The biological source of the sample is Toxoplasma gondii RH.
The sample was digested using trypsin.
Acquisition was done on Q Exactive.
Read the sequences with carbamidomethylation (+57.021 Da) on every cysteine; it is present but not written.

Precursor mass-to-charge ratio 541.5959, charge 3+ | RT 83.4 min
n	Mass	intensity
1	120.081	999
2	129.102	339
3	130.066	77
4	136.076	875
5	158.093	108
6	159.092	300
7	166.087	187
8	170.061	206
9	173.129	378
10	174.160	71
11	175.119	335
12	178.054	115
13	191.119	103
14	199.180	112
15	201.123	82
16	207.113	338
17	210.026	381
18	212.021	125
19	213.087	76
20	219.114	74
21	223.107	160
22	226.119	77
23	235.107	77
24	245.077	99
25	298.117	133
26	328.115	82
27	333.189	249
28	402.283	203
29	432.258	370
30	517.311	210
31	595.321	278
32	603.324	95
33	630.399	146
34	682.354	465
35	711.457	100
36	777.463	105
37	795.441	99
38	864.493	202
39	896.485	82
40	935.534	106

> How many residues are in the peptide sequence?
14 residues long.

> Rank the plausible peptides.
AYDETFTLSYVTGR
Confidence: 99%
Next best: -

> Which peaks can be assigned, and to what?
- 120.081: immonium F
- 136.076: immonium Y
- 682.354: y6
- 173.129: int(LS-CO)
- 432.258: y4
- 207.113: a2
- 175.119: y1
- 595.321: y5
- 333.189: y3
- 158.093: y1-NH3
- 245.077: int(DE)
- 795.441: y7
- 896.485: y8
- 201.123: int(LS)
- 235.107: b2

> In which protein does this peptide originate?
Acetyl-CoA carboxylase ACC1 (TGVEG_221320, B9QH60), residues 2104 to 2117; it is shared, with other genes numbering 1.

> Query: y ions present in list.
y1, y3, y4, y5, y6, y7 and y8.

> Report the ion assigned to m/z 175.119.
The peak at m/z 175.119 is assigned to y1, which represents the last residue (R), charge 1+.

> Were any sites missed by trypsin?
None.